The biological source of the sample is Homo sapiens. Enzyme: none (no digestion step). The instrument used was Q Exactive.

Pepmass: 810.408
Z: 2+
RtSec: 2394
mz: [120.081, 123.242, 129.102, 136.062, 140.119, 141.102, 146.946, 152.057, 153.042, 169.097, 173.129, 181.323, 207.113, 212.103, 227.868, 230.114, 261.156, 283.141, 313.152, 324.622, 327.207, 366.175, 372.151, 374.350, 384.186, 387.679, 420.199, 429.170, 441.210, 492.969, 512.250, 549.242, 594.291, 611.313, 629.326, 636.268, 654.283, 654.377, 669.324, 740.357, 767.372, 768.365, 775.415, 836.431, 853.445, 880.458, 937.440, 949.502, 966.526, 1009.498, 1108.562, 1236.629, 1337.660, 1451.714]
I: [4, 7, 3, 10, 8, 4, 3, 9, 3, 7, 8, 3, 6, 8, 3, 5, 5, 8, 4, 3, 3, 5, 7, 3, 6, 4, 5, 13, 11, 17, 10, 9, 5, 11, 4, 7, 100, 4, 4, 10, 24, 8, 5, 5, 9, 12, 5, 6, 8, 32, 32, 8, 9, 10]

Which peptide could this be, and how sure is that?
- APNTQVEILPQGHES - 0.99

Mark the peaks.
m/z 372.151: y3+ +HES
m/z 429.170: y4+ +G
m/z 654.283: y6+ +PQ
m/z 767.372: y7+ +L
m/z 880.458: y8+ +I
m/z 1009.498: y9+ +E
m/z 1108.562: y10+ +V
m/z 1236.629: y11+ +Q
m/z 1337.660: y12+ +T
m/z 1451.714: y13+ +N
m/z 169.097: b2+ +AP
m/z 283.141: b3+ +N
m/z 384.186: b4+ +T
m/z 512.250: b5+ +Q
m/z 611.313: b6+ +V
m/z 740.357: b7+ +E
m/z 853.445: b8+ +I
m/z 966.526: b9+ +L
m/z 636.268: y6-H2O+
m/z 366.175: b4-H2O+
m/z 594.291: b6-NH3+
m/z 836.431: b8-NH3+
m/z 949.502: b9-NH3+
m/z 141.102: a2+
m/z 212.103: int(PN)
m/z 230.114: int(TQ)
m/z 313.152: int(PNT)
m/z 420.199: int(PQGH)
m/z 441.210: int(PNTQ)
m/z 549.242: int(PQGHE)
m/z 669.324: int(PNTQVE)

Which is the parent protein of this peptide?
Macrophage-capping protein (CAPG, P40121), residues 323 to 337.